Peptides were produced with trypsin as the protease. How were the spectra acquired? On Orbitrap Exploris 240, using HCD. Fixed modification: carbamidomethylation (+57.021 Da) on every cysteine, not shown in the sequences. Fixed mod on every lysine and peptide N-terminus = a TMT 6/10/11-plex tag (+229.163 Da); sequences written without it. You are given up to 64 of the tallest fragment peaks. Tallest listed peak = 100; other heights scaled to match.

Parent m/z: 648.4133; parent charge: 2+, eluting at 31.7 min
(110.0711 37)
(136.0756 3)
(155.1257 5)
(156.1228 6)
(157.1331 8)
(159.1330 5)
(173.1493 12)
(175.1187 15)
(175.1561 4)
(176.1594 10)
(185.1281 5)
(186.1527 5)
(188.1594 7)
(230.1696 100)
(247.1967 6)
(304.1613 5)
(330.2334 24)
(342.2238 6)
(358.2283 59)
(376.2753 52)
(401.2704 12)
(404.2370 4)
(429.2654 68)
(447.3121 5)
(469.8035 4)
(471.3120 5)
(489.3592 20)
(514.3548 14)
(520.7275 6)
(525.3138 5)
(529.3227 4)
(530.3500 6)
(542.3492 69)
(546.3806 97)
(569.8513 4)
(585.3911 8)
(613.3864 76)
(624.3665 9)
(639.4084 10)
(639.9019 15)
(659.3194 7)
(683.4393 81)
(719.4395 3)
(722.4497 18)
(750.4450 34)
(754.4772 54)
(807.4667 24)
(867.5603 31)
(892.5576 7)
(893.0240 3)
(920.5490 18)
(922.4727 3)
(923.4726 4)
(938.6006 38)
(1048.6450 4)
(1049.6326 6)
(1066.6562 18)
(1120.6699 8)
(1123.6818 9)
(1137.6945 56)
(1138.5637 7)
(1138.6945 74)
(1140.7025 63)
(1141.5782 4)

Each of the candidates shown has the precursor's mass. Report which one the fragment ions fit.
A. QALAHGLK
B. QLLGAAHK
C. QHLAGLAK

Which one? A, QALAHGLK. Series b and y, matched ions: 17 for A, 6 for B and 7 for C.

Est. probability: 0.99
Annotation: immonium H at 110.0711, int(AL-CO) at 157.1331, int(AL) at 185.1281, whole tag at 230.1696, a1 at 330.2334, y4++ at 342.2238, b1 at 358.2283, y1 at 376.2753, a2 at 401.2704, b6++ at 404.2370, b2 at 429.2654, y7++ at 469.8035, y2 at 489.3592, a3 at 514.3548, b3 at 542.3492, y3 at 546.3806, a4 at 585.3911, b4 at 613.3864, precursor-H2O++ at 639.4084, precursor-NH3++ at 639.9019, y4 at 683.4393, a5 at 722.4497, b5 at 750.4450, y5 at 754.4772, b6 at 807.4667, y6 at 867.5603, a7 at 892.5576, b7 at 920.5490, y7 at 938.6006